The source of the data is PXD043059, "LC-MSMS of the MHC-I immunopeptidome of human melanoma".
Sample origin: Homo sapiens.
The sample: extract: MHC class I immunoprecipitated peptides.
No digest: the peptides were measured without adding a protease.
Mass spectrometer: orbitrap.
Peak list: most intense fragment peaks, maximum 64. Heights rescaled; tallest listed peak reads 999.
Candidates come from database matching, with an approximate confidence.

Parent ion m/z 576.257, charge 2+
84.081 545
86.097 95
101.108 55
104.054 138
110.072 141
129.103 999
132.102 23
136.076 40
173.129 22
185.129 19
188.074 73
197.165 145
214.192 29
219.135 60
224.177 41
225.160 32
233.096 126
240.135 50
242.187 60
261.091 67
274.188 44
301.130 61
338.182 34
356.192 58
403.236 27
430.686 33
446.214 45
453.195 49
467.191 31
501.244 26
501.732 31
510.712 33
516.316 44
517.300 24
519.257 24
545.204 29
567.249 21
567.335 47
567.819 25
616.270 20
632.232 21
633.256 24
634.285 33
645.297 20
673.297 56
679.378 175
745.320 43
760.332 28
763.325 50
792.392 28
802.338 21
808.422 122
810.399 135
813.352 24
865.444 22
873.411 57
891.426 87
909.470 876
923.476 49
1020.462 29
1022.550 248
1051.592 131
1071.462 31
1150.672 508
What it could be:
- MEKEDYHSL, probability 99%
Explained intensity: 31% | Protein's organism: Homo sapiens | Order taken from the database: none
Ion assignments: 84.08 Imm-K-NH3, 86.10 Imm-L/I, 101.11 Imm-K, 104.05 Imm-M, 110.07 Imm-H, 132.10 y1+, 136.08 Imm-Y, 219.14 y2+, 233.10 a2+, 261.09 b2+, 338.18 y3-H2O+, 356.19 y3+, 446.21 y7++, 467.19 b7++, 501.24 y4-H2O+, 501.73 y8-H2O++, 510.71 b8++, 519.26 y4+, 545.20 internal EDYH, 567.25 parent-H2O++, 616.27 y5-H2O+, 633.26 b5+, 634.29 y5+, 745.32 y6-H2O+, 763.33 y6+, 873.41 y7-H2O+, 891.43 y7+, 1020.46 y8+
Probable second peptide in the scan: KITEYLERV [z=2] - 242.19 b2+, 274.19 y2+, 516.32 y4+, 679.38 y5+, 808.42 y6+, 909.47 y7+, 1022.55 y8+